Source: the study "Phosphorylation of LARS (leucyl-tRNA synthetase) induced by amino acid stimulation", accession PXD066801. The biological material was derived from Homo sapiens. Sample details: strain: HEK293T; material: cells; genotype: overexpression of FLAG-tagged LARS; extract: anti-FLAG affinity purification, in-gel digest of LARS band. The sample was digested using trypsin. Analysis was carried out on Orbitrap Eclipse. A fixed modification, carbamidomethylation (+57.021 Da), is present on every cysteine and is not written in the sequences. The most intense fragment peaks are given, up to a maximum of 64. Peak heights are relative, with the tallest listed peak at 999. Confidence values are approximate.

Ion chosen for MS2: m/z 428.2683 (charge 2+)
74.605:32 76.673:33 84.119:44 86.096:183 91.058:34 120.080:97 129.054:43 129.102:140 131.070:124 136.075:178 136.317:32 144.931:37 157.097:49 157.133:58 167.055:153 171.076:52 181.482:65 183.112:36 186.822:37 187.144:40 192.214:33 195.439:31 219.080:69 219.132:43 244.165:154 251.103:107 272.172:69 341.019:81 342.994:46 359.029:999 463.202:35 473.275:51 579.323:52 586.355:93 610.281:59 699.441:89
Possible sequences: {"GVILQTPK": 0.98}
PTMs: none | Share of listed intensity explained: 22% | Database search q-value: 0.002 | From protein: Splicing factor 3B subunit 4 (SF3B4, Q15427) | Location: 124-131 | Species: Homo sapiens
Interpreted peaks: [(244.165, "y2"), (473.275, "y4"), (586.355, "y5"), (699.441, "y6"), (157.097, "b2"), (129.102, "a2"), (86.096, "L/I immonium")]